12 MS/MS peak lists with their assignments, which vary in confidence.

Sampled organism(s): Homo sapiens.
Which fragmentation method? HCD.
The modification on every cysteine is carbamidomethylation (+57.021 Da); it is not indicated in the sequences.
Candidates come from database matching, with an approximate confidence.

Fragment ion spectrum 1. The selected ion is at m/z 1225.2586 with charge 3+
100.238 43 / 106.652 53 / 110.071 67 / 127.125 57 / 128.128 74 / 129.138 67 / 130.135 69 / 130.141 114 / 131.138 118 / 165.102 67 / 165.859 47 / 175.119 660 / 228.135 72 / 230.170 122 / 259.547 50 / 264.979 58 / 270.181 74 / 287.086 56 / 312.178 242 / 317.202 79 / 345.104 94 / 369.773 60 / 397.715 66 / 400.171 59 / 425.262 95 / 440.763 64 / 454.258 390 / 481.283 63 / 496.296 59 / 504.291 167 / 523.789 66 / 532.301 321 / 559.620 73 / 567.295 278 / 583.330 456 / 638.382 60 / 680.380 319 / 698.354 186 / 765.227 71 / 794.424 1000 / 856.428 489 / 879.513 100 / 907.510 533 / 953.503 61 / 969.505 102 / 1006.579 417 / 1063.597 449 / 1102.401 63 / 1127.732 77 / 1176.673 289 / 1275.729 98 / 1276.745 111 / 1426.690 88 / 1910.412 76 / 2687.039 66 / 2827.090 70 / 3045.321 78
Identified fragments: 175.12 = y1 +R, 312.18 = y2 +H, 425.26 = y3 +L, 496.30 = y4 +A, 583.33 = y5 +S, 698.35 = y6 +D, 856.43 = y8 +GT, 969.51 = y9 +I, 1063.60 = b10, 532.30 = b10++, 1176.67 = b11 +L, 1275.73 = b12 +V, 1426.69 = y14-CH4SO, 523.79 = b10-NH3++, 270.18 = IVG internal, 345.10 = DND internal, 110.07 = imm(H)
Best match: TKSSYLNIVGLVGSIDNDFCGTDM[+15.9949]TIGTDSALHR
ID confidence: 90%
Next best: none
Error: +3.8 ppm | Protein match: ATP-dependent 6-phosphofructokinase, muscle type (PFKM, P08237) | Order not shown by the fragments: T1-G10, G13-T25, G27-T28

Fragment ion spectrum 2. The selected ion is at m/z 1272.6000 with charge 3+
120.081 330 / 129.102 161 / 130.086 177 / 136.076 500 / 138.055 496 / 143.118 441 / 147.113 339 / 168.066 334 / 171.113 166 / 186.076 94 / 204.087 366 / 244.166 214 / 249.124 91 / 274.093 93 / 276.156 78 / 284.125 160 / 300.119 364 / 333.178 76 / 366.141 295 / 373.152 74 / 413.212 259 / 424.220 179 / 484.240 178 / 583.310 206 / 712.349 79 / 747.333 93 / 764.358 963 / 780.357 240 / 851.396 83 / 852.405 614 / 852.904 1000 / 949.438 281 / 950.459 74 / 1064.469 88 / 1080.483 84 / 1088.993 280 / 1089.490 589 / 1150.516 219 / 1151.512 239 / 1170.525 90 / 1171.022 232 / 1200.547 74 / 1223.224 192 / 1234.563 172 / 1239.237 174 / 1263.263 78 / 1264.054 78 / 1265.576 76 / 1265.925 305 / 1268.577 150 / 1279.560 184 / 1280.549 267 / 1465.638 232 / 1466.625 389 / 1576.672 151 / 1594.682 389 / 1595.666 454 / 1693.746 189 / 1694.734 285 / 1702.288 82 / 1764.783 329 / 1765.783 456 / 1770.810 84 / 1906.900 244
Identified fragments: 147.11 = y1 +K, 424.22 = y3 +NY, 764.36 = y6 +PEN, 949.44 = y8 +GQ, 1150.52 = y10 +SN, 1279.56 = y11 +E, 1465.64 = y12 +W, 1594.68 = y13 +E, 1693.75 = y14 +V, 1764.78 = y15 +A, 1088.99 = y19++, 1170.53 = y20++ +Y, 129.10 = y1-H2O, 130.09 = y1-NH3, 747.33 = y6-NH3, 1576.67 = y13-H2O, 1080.48 = y19-NH3++, 1264.05 = y22-NH3++, 300.12 = PSD internal, 484.24 = PSDIA internal, 583.31 = PSDIAV internal, 120.08 = imm(F), 136.08 = imm(Y), 1089.49 = y19++ isotope, 1151.51 = y10 isotope, 1171.02 = y20++ isotope, 1765.78 = y15 isotope
Best match: KN[+0.9840]QVSLTCLVKGFYPSDIAVEWESNGQPENNYK
ID confidence: 35%
Next best: KNQVSLTCLVKGFYPSDIAVEWESN[+0.9840]GQPENNYK [25%]; KNQ[+0.9840]VSLTCLVKGFYPSDIAVEWESNGQPENNYK [15%]; KNQVSLTCLVKGFYPSDIAVEWESNGQPENNYK selected as M+1 [10%]

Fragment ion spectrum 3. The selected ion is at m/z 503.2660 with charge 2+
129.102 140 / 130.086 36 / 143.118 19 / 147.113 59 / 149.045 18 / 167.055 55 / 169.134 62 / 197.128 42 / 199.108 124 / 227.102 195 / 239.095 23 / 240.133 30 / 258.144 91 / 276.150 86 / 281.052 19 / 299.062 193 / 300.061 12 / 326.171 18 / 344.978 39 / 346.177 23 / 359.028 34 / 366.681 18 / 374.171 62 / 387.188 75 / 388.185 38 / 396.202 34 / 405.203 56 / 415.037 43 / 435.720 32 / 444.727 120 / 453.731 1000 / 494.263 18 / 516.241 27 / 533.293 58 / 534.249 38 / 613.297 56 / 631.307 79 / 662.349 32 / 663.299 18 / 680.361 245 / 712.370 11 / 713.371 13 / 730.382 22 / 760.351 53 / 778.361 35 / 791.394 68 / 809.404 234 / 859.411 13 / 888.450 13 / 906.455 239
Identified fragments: 147.11 = y1 +K, 533.29 = y4 +KEE, 680.36 = y5 +F, 809.40 = y6 +E, 906.46 = y7 +P, 453.73 = y7++, 197.13 = b2 +VP, 326.17 = b3 +E, 730.38 = b6 +FKE, 859.41 = b7 +E, 129.10 = y1-H2O, 130.09 = y1-NH3, 258.14 = y2-H2O, 387.19 = y3-H2O, 662.35 = y5-H2O, 791.39 = y6-H2O, 396.20 = y6-H2O++, 888.45 = y7-H2O, 444.73 = y7-H2O++, 712.37 = b6-H2O, 169.13 = a2, 494.26 = prec-H2O++, 199.11 = PE-CO internal, 227.10 = PE internal, 374.17 = PEF internal, 631.31 = PEFKE internal, 760.35 = PEFKEE internal
Best match: VPEFKEEK
ID confidence: 99%
Next best: none
Error: -0.4 ppm | Protein match: Hydroxysteroid dehydrogenase-like protein 2 (HSDL2, Q6YN16) | Order not shown by the fragments: K5-E6

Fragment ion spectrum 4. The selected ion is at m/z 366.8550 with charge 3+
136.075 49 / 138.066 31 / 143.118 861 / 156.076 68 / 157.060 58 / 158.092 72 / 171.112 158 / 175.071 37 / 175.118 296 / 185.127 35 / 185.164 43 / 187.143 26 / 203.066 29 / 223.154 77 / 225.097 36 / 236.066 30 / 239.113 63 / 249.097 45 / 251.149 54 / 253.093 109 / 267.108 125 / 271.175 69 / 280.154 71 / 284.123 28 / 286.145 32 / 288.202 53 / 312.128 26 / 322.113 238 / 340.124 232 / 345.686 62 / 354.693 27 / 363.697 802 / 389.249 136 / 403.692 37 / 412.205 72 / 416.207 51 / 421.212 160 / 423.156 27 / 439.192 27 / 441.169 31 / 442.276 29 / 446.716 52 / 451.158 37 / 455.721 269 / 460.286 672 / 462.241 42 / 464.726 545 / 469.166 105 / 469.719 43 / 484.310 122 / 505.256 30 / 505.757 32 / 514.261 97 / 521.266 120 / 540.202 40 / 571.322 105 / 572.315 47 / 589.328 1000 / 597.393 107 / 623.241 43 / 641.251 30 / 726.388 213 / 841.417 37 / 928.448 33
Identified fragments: 175.12 = y1 +R, 288.20 = y2 +L, 389.25 = y3 +T, 460.29 = y4 +A, 589.33 = y5 +E, 726.39 = y6 +H, 363.70 = y6++, 841.42 = y7 +D, 421.21 = y7++, 928.45 = y8 +S, 464.73 = y8++, 514.26 = y9++ +V, 171.11 = b2 +AV, 158.09 = y1-NH3, 271.18 = y2-NH3, 442.28 = y4-H2O, 571.32 = y5-H2O, 354.69 = y6-H2O++, 412.21 = y7-H2O++, 455.72 = y8-H2O++, 505.26 = y9-H2O++, 143.12 = a2, 175.07 = SD-CO internal, 203.07 = SD internal, 225.10 = DH-CO internal, 239.11 = HE-CO internal, 249.10 = HE-H2O internal, 253.09 = DH internal, 267.11 = HE internal, 322.11 = SDH-H2O internal, 340.12 = SDH internal, 439.19 = VSDH internal, 469.17 = SDHE internal, 505.76 = y9-H2O++ isotope
Best match: AVSDHEATLR
ID confidence: 99%
Next best: none
Error: -3.1 ppm | Order not shown by the fragments: none

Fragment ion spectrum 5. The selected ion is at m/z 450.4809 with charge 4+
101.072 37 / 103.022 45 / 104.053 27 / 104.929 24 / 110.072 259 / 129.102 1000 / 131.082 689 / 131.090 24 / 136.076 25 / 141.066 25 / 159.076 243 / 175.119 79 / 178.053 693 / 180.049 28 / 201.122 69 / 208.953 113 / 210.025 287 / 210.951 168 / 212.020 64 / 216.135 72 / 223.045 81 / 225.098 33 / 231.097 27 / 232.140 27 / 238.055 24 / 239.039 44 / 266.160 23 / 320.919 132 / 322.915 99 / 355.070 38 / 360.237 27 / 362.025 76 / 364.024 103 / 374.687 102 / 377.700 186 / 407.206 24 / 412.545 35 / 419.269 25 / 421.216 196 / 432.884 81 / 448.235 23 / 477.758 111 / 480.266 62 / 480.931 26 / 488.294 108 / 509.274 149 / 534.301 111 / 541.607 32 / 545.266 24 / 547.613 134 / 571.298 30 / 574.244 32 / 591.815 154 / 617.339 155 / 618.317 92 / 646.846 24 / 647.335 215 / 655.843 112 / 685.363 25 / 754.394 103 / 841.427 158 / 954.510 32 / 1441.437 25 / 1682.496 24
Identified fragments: 175.12 = y1 +R, 232.14 = y2 +G, 360.24 = y3 +K, 488.29 = y4 +Q, 617.34 = y5 +E, 754.39 = y6 +H, 377.70 = y6++, 841.43 = y7 +S, 421.22 = y7++, 954.51 = y8 +L, 477.76 = y8++, 534.30 = y9++ +L, 591.82 = y10++ +D, 655.84 = y11++ +Q, 480.27 = y12+++ +K, 509.27 = y13+++ +S, 547.61 = y14+++ +D, 571.30 = y15+++ +A, 159.08 = b2 +SA, 647.34 = y11-NH3++, 141.07 = b2-H2O, 131.08 = a2, 201.12 = LS internal, 216.14 = SK internal, 225.10 = SH internal, 101.07 = imm(Q), 110.07 = imm(H)
Best match: SADSKQDLLSHEQKGR
ID confidence: 99%
Next best: none
Error: -1.4 ppm | Protein match: Semenogelin-2 (SEMG2, Q02383) | Order not shown by the fragments: none

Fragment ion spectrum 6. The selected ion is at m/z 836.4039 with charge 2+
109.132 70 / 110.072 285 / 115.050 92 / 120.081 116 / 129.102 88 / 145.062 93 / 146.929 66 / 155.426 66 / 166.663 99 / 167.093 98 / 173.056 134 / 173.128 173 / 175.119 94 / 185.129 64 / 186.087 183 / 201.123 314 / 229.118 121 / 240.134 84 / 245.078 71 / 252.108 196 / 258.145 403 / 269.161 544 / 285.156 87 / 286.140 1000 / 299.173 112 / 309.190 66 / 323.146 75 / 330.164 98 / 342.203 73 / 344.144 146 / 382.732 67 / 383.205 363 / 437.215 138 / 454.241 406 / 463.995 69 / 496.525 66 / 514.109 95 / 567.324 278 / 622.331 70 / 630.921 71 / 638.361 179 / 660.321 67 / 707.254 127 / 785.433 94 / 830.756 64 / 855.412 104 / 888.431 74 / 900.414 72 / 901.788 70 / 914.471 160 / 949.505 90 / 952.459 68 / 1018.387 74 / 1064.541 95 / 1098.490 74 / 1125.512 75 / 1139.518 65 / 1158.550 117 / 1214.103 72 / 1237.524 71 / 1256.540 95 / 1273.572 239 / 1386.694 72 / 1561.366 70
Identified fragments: 269.16 = y2 +HL, 383.21 = y3 +N, 454.24 = y4 +A, 567.32 = y5 +L, 638.36 = y6 +A, 785.43 = y7 +F, 914.47 = y8 +E, 1158.55 = y10 +DE, 1273.57 = y11 +D, 173.06 = b2 +DG, 286.14 = b3 +L, 437.22 = y4-NH3, 1256.54 = y11-NH3, 145.06 = a2, 258.15 = a3, 185.13 = AL internal, 186.09 = AN internal, 201.12 = LD-CO internal, 229.12 = LD internal, 245.08 = DE internal, 252.11 = NH internal, 299.17 = LAN internal, 323.15 = ANH internal, 342.20 = LLD internal, 344.14 = LDD internal, 110.07 = imm(H), 120.08 = imm(F)
Best match: DGLLDDEEFALANHL
ID confidence: 99%
Next best: none
Error: +8.6 ppm | Protein match: EH domain-containing protein 1 (EHD1, Q9H4M9) | Order not shown by the fragments: D1-G2, D6-E7, H14-L15

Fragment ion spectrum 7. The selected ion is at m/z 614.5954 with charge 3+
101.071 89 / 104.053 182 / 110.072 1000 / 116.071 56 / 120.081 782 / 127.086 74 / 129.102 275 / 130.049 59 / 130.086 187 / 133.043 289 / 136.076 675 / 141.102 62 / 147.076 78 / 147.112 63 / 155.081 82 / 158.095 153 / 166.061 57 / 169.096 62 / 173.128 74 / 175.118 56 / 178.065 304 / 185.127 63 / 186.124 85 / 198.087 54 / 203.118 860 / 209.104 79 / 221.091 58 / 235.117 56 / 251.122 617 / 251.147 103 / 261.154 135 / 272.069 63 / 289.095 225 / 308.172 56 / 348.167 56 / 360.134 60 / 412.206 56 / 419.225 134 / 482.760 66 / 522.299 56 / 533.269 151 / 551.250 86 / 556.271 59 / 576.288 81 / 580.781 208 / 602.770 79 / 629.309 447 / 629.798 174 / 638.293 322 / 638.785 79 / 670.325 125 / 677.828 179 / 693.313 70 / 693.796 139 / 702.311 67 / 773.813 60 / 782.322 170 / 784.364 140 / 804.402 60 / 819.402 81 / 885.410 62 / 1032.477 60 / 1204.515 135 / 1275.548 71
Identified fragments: 147.11 = y1 +K, 261.15 = y3 +GG, 419.23 = y5 +GT, 533.27 = y6 +N, 670.33 = y7 +H, 784.36 = y8 +N, 885.41 = y9 +T, 1032.48 = y10 +F, 1204.52 = y12 +GD, 602.77 = y12++, 1275.55 = y13 +A, 638.29 = y13++, 702.31 = y14++ +Q, 782.32 = y15++ +C, 129.10 = y1-H2O, 130.09 = y1-NH3, 693.31 = y14-H2O++, 693.80 = y14-NH3++, 773.81 = y15-NH3++, 251.12 = a2, 289.10 = CQ internal, 101.07 = imm(Q), 104.05 = imm(M), 110.07 = imm(H), 120.08 = imm(F), 133.04 = imm(C(cam))
Best match: FMCQAGDFTNHNGTGGK
ID confidence: 99%
Next best: none
Error: +1.2 ppm | Protein match: Peptidyl-prolyl cis-trans isomerase F, mitochondrial (PPIF, P30405) | Order not shown by the fragments: F1-M2, G6-D7, G13-T14

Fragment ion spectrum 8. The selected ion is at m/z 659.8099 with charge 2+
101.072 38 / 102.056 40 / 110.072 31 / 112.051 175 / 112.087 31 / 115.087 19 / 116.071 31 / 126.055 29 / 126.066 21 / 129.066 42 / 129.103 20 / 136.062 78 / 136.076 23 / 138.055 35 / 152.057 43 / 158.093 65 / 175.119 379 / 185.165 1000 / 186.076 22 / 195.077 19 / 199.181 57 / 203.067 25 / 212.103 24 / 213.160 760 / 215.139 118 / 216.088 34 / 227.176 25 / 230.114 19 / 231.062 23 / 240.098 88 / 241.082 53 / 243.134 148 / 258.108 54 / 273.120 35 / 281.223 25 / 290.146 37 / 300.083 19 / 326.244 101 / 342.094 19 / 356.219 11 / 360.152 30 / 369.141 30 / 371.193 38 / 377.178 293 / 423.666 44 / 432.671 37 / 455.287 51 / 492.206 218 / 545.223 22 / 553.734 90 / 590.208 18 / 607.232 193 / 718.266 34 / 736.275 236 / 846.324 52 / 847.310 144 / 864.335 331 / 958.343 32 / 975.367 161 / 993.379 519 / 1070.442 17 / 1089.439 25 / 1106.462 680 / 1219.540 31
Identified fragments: 175.12 = y1 +R, 290.15 = y2 +D, 377.18 = y3 +S, 492.21 = y4 +D, 607.23 = y5 +D, 736.28 = y6 +E, 864.34 = y7 +Q, 432.67 = y7++, 993.38 = y8 +E, 1106.46 = y9 +I, 553.73 = y9++, 1219.54 = y10 +I, 213.16 = b2 +VI, 326.24 = b3 +I, 455.29 = b4 +E, 158.09 = y1-NH3, 273.12 = y2-NH3, 360.15 = y3-NH3, 590.21 = y5-NH3, 718.27 = y6-H2O, 846.32 = y7-H2O, 847.31 = y7-NH3, 423.67 = y7-H2O++, 975.37 = y8-H2O, 1089.44 = y9-NH3, 545.22 = y9-NH3++, 185.17 = a2, 199.18 = II-CO internal, 203.07 = DS internal, 215.14 = IE-CO internal, 227.18 = II internal, 230.11 = EQ-CO internal, 231.06 = DD internal, 240.10 = EQ-H2O internal, 243.13 = IE internal, 258.11 = EQ internal, 356.22 = IIE internal, 371.19 = IEQ internal, 101.07 = imm(Q), 102.06 = imm(E), 112.09 = imm(R-NH3)
Best match: VIIEQEDDSDR
ID confidence: 99%
Next best: none
Error: +0.3 ppm | Protein match: Semenogelin-1 (SEMG1, P04279) | Order not shown by the fragments: none

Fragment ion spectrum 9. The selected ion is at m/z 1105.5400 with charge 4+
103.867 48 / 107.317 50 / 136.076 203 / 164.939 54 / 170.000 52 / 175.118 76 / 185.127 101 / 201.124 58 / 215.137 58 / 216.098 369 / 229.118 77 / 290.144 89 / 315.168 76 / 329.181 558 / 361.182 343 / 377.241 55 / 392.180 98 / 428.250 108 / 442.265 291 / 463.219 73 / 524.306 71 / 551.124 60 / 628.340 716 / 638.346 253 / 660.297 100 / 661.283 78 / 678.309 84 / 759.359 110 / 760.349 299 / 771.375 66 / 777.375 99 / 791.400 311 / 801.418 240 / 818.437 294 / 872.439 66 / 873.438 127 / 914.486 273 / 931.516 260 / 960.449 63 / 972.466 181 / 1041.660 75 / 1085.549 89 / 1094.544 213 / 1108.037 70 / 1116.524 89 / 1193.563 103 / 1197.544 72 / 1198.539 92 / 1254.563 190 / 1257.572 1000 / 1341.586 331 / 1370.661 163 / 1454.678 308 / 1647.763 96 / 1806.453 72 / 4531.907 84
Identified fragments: 175.12 = y1 +R, 290.14 = y2 +D, 361.18 = y3 +A, 628.34 = y6 +PGI, 791.40 = y7 +Y, 1197.54 = y11, 1254.56 = y12 +G, 1341.59 = y13 +S, 1454.68 = y14 +L, 777.38 = y15++ +V, 229.12 = y4-NH3++, 463.22 = b4-H2O, 216.10 = GGT internal, 392.18 = DLY internal, 428.25 = NTVL internal, 136.08 = imm(Y), 1198.54 = y11 isotope
Best match: IHETTFNSIMKCDVDIRKDLYANTVLSGGTTM[+15.9949]YPGIADR
ID confidence: 90%
Next best: none
Error: -0.8 ppm | Order not shown by the fragments: I1-T24, G29-M32, P34-I36

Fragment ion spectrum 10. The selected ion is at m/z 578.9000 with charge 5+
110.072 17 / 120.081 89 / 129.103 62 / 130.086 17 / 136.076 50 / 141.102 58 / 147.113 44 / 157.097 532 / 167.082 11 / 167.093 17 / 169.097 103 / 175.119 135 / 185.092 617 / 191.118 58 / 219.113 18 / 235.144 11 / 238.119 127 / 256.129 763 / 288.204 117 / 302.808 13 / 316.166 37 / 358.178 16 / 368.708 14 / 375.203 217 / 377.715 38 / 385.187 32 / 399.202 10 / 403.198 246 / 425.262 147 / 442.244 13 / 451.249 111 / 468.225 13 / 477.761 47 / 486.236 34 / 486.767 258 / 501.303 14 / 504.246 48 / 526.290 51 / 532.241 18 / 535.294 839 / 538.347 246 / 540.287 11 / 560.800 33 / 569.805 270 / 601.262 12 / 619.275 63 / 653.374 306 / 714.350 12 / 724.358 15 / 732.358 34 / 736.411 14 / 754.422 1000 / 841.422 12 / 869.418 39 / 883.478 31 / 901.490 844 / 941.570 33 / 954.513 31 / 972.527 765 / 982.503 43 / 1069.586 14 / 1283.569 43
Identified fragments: 175.12 = y1 +R, 288.20 = y2 +L, 425.26 = y3 +H, 538.35 = y4 +L, 653.37 = y5 +D, 754.42 = y6 +T, 377.72 = y6++, 901.49 = y7 +F, 451.25 = y7++, 972.53 = y8 +A, 486.77 = y8++, 1069.59 = y9 +P, 535.29 = y9++, 736.41 = y6-H2O, 368.71 = y6-H2O++, 883.48 = y7-H2O, 442.24 = y7-H2O++, 954.51 = y8-H2O, 477.76 = y8-H2O++, 526.29 = y9-H2O++, 569.81 = y10-H2O++, 141.10 = PA-CO internal, 157.10 = SP-CO internal, 167.08 = SP-H2O internal, 169.10 = PA internal, 185.09 = SP internal, 191.12 = AF-CO internal, 219.11 = AF internal, 238.12 = SPA-H2O internal, 256.13 = SPA internal, 316.17 = PAF internal, 403.20 = SPAF internal, 532.24 = PAFTD internal, 110.07 = imm(H), 120.08 = imm(F)
Best match: EGLQEWEGKAHLN[+0.9840]IKSPAFTDLHLR
ID confidence: 50%
Next best: EGLQ[+0.9840]EWEGKAHLNIKSPAFTDLHLR [30%]; EGLQEWEGKAHLNIKSPAFTDLHLR selected as M+1 [10%]
Protein match: Apolipoprotein B-100 (APOB, P04114)

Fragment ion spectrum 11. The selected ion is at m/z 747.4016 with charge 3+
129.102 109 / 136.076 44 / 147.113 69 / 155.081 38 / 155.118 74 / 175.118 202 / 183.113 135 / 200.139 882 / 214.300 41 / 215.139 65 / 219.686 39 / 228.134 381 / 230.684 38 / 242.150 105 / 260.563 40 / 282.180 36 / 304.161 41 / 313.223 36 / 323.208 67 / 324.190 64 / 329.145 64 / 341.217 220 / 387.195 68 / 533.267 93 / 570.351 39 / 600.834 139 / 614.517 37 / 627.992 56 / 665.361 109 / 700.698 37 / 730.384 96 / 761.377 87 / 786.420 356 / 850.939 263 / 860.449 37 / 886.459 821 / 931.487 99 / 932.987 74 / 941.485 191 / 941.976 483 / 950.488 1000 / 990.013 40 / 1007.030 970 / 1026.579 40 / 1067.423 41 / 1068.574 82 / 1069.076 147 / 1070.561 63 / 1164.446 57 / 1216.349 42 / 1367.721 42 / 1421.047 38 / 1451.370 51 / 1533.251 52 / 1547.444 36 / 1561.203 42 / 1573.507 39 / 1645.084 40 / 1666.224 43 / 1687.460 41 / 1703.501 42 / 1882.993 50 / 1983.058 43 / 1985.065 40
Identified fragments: 175.12 = y1 +R, 304.16 = y2 +E, 533.27 = y4 +QT, 761.38 = y6 +VE, 860.45 = y7 +V, 931.49 = y8 +A, 600.83 = y10++ +LR, 665.36 = y11++ +E, 786.42 = y13++ +LE, 850.94 = y14++ +E, 886.46 = y15++ +A, 950.49 = y16++ +Q, 1007.03 = y17++ +L, 228.13 = b2 +NL, 341.22 = b3 +L, 387.20 = y3-H2O, 1070.56 = y9-NH3, 941.49 = y16-H2O++, 941.98 = y16-NH3++, 323.21 = b3-H2O, 324.19 = b3-NH3, 200.14 = a2, 313.22 = a3, 242.15 = LQ internal, 329.15 = QAE internal
Best match: NLLQAELEELRAVVEQTER
ID confidence: 99%
Next best: none
Error: +1.0 ppm | Order not shown by the fragments: N1-L2, L7-E8, L10-R11, V14-E15, Q16-T17

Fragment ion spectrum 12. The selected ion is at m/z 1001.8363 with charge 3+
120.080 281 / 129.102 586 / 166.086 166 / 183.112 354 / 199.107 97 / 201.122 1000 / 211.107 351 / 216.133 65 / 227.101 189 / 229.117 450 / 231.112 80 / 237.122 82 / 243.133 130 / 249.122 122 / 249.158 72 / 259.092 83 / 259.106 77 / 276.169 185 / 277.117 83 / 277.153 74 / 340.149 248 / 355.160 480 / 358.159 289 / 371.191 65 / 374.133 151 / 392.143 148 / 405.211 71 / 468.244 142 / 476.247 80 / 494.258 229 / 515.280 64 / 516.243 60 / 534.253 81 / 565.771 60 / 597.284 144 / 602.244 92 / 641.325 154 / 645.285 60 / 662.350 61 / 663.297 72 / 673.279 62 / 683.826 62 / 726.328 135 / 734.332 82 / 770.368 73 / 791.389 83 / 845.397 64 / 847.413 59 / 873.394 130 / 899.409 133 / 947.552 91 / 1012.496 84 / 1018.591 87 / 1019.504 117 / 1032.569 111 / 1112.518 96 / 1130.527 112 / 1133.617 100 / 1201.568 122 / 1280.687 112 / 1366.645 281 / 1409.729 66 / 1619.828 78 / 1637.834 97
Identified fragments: 166.09 = y1 +F, 237.12 = y2 +A, 494.26 = y4 +KE, 641.33 = y5 +F, 770.37 = y6 +E, 899.41 = y7 +E, 1012.50 = y8 +I, 1366.65 = y11 +PEQ, 683.83 = y11++, 229.12 = b2 +EV, 358.16 = b3 +E, 1019.50 = b9, 1637.83 = b14, 476.25 = y4-H2O, 211.11 = b2-H2O, 340.15 = b3-H2O, 602.24 = b5-H2O, 673.28 = b6-H2O, 1619.83 = b14-H2O, 201.12 = a2, 199.11 = TP internal, 216.13 = SK internal, 227.10 = PE internal, 231.11 = FT-H2O internal, 243.13 = IE internal, 249.12 = FT internal, 259.09 = EE internal, 259.11 = EF-H2O internal, 276.17 = FK internal, 277.12 = EF internal, 355.16 = PEQ internal, 371.19 = EQI internal, 374.13 = EFD-H2O internal, 392.14 = EFD internal, 405.21 = EFK internal, 468.24 = PEQI internal, 534.25 = EEFK internal, 597.28 = PEQIE internal, 726.33 = PEQIEE internal, 120.08 = imm(F)
Best match: EVEFDASKIKIEFTPEQIEEFKEAF
ID confidence: 90%
Next best: none
Error: +2.3 ppm | Protein match: Myosin light chain 3 (MYL3, P08590) | Order not shown by the fragments: E1-V2, F4-I9, K10-T14, P15-Q17, K22-E23